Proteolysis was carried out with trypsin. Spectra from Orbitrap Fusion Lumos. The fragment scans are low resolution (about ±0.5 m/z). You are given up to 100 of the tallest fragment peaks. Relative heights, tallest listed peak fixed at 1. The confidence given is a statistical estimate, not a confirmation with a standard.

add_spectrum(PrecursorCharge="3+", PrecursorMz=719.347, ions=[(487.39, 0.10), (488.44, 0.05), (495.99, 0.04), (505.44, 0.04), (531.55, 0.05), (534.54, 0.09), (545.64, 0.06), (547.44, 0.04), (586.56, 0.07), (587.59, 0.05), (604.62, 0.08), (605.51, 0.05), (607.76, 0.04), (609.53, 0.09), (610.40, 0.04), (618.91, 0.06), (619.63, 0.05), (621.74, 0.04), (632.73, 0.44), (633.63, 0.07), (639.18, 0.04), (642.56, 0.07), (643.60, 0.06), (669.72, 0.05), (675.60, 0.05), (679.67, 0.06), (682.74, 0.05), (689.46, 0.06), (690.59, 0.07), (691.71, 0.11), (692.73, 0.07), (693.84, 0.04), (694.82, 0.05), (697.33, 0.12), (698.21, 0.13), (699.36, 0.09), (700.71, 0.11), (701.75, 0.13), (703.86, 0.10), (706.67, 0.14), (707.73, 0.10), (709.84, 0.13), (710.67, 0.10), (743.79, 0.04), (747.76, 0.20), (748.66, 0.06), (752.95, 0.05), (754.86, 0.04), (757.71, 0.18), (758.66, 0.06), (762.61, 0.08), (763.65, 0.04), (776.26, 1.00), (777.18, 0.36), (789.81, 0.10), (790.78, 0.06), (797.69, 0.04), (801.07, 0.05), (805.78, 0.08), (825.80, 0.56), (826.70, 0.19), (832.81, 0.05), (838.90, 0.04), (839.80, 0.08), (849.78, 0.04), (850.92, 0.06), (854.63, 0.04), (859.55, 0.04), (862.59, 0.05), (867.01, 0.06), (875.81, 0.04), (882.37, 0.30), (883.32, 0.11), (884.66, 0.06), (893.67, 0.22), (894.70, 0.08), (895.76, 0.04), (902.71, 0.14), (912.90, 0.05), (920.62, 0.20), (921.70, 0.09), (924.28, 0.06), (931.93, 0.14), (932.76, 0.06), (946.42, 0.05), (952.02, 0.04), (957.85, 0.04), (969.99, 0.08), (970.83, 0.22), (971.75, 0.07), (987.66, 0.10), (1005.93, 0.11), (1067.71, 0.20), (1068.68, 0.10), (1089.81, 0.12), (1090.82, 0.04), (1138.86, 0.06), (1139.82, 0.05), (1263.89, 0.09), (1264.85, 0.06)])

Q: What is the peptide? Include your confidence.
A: {"KDVGFSQMPVFYDGQFYK": "95%"}

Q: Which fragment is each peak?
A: b9^2+ = 495.99, y8^2+ = 534.54, b5 = 547.44, y10^2+ = 632.73, y5 = 642.56, b12-H2O^2+ = 691.71, y11^2+ = 698.21, b12^2+ = 700.71, y6 = 757.71, y6 13C = 758.66, b7 = 762.61, b7 13C = 763.65, b8 = 893.67, b8 13C = 894.70, y7 = 920.62, y7 13C = 921.70, b17^2+ or y17-H2O^2+ = 1005.93, y8 = 1067.71, y8 13C = 1068.68, b10 = 1089.81, b10 13C = 1090.82, y10 = 1263.89, y10 13C = 1264.85

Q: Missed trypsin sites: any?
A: Total missed: 1 (after K1).